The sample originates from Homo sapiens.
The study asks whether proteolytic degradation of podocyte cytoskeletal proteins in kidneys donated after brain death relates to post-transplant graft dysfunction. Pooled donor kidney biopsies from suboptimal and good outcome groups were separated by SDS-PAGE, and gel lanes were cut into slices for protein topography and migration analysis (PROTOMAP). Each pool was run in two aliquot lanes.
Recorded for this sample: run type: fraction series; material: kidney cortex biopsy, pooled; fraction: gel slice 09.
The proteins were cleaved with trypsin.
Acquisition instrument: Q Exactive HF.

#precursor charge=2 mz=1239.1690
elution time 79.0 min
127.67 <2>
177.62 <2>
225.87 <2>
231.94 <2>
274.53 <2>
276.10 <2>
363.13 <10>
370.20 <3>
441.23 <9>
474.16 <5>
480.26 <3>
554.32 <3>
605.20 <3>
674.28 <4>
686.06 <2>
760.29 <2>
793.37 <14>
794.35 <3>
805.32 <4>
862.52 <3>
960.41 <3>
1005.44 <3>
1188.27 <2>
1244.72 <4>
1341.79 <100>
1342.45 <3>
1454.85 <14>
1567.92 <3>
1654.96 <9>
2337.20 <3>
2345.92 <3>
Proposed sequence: ESM[+15.9949]QMSLSLLPPTALVGLITFGR
Est. probability: 85%
Competing matches: nothing close
Chemical formula: C110H185N27O33S2
Monoisotopic mass: 2476.3070 Da
Precursor mass error: +6.7 ppm
Explained intensity: 71%
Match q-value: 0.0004
Protein: Protein transport protein Sec23A (SEC23A, Q15436)
Species: Homo sapiens
Measured neutral mass: 2476.323 Da
Marked peaks: 276.10 (M[+15.9949]Q internal), 363.13 (SM[+15.9949]Q internal), 474.16 (b4-H2O), 480.26 (y4), 605.20 (b5-H2O), 805.32 (b7-H2O), 862.52 (y8), 1005.44 (b9-H2O), 1244.72 (y12), 1341.79 (y13), 1454.85 (y14), 1567.92 (y15), 1654.96 (y16)